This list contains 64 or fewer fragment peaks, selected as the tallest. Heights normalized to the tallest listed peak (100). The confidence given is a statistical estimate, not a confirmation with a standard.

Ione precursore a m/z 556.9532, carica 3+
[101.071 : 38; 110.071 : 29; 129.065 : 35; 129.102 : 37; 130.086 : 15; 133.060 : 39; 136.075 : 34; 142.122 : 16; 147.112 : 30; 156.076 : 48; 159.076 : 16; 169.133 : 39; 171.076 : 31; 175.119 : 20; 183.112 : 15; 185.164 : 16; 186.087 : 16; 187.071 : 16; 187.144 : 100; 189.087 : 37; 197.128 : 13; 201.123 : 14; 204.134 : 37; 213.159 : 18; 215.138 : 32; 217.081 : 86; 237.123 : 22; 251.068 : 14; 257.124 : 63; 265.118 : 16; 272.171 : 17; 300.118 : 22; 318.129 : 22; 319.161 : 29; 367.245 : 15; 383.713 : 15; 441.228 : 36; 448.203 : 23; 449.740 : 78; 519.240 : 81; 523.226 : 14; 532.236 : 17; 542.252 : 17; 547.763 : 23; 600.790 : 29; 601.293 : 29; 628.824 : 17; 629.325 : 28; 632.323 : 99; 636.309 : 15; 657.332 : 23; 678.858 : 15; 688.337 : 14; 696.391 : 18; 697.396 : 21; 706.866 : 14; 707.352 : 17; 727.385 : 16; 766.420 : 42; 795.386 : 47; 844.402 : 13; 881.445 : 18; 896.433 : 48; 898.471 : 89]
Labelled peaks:
156.076,y(1) +H
523.226,y(4) +EHT
636.309,y(5) +I
707.352,y(6) +A
844.402,y(7) +H
600.790,y(10)++ +VEQ
657.332,y(11)++ +I
129.065,b(2) +AG
257.124,b(3) +Q
706.866,b(13)++
542.252,y(9)-H2O++
101.071,a(2)
110.071,imm(H)
601.293,y(10)++ isotope
Rank 1: AGQVIVEQHAIEHTH
P(correct): 0.99
Modifications: none | Calculated mass: 1667.8380 Da | Mass error: -0.1 ppm | Backbone bonds with an ion: 10 of 14 | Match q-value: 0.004 | Observed mass: 1667.838 Da | Cleavage: one end was not made by the enzyme | Residues whose order the peaks leave open: A1-G2, V6-Q8, E12-H13

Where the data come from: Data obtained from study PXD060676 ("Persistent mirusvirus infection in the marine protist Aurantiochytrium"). Recorded for this sample: organism: Aurantiochytrium limacinum; strain: ATCC MYA-1381. Digestion was done with trypsin. Fragmentation by HCD; spectra measured on Orbitrap Fusion Lumos.